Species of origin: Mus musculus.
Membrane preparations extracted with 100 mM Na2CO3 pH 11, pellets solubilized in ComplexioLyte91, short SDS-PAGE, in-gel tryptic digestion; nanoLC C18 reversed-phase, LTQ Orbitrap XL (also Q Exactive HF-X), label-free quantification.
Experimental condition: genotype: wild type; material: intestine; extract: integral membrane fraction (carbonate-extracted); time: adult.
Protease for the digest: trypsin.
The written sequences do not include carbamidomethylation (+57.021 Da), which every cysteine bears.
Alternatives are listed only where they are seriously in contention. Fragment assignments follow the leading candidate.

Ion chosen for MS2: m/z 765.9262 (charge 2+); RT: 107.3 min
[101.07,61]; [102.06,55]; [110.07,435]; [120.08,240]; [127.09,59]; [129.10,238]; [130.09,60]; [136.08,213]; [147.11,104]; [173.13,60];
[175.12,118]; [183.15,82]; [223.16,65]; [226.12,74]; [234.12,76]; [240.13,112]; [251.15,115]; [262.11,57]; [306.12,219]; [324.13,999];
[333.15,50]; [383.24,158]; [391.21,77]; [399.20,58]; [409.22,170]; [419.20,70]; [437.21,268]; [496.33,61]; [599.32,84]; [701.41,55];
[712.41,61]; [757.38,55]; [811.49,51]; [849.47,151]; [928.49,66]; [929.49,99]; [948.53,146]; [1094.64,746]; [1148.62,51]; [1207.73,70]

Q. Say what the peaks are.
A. y1 +K = 147.11, y3 +HV = 383.24, y4 +I = 496.33, y7 +LAM = 811.49, y10 +PSV = 1094.64, y11 +L = 1207.73, y13²⁺ +GH = 701.41, b3 +EGH = 324.13, b4 +L = 437.21, b11 = 1148.62, y1-H2O = 129.10, y1-NH3 = 130.09, b3-H2O = 306.12, b4-H2O = 419.20, a1 = 102.06, a4 = 409.22, int. HL-CO = 223.16, int. HL = 251.15, int. PSVLAM = 599.32, imm(H) = 110.07

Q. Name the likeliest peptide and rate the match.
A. EGHLPSVLAMIHVK (almost certain, 99%)

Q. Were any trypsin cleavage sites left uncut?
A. Missed cleavages: none.

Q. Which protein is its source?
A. Large neutral amino acids transporter small subunit 2 (Slc7a8, Q9QXW9), residues 346 to 359.

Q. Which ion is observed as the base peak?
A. Identity of m/z 324.13: b3 - the first 3 residues (EGH), charge 1+.

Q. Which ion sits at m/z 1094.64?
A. You are looking at y10 at m/z 1094.64, which corresponds to the last 10 residues (PSVLAMIHVK), charge 1+.